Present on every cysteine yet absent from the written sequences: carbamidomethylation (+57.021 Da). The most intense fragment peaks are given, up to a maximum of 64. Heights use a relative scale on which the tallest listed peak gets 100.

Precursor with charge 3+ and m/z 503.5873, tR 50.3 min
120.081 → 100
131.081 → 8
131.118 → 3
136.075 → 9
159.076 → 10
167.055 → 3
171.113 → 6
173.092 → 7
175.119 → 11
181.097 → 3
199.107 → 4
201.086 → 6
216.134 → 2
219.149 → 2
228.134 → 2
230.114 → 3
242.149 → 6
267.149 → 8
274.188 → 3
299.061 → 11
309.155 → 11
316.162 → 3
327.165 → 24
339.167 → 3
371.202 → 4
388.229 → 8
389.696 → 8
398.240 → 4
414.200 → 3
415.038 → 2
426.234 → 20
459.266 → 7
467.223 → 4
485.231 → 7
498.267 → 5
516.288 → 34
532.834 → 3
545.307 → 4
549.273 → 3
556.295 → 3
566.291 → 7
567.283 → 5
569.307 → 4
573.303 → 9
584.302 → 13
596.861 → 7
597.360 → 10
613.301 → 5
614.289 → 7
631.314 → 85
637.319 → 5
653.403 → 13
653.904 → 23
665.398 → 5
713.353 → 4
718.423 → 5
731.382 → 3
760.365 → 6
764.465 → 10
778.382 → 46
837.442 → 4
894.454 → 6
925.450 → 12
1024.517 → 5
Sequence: ASPTQVFFN[Deamidated]GANVR
Probability: 0.99
Modifications: deamidation on N9; Molecular formula: C67H101N19O21; Calculated monoisotopic mass: 1507.7419 Da; Mass error: -1.2 ppm; Matched intensity: 71%; Precursor neutral mass: 1507.740 Da
Labelled peaks: immonium F 120.08; a2+ 131.08; b2+ 159.08; PT-CO internal 171.11; y1+ 175.12; PT-H2O internal 181.10; PT internal 199.11; a3+ 228.13; TQ internal 230.11; y2+ 274.19; PTQ-H2O internal 309.16; y6++ 316.16; PTQ internal 327.17; b4-H2O+ 339.17; y3-NH3+ 371.20; y3+ 388.23; y7++ 389.70; SPTQ internal 414.20; PTQV internal 426.23; y4+ 459.27; b5-H2O+ 467.22; b5+ 485.23; y5+ 516.29; b6-H2O+ 566.29; PTQVF internal 573.30; b6+ 584.30; y6-NH3+ 614.29; y6+ 631.31; b7-H2O+ 713.35; y7+ 778.38; y8+ 925.45; y9+ 1024.52

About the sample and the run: In terms of species, the sample is from Homo sapiens. Precursor fragmentation: HCD.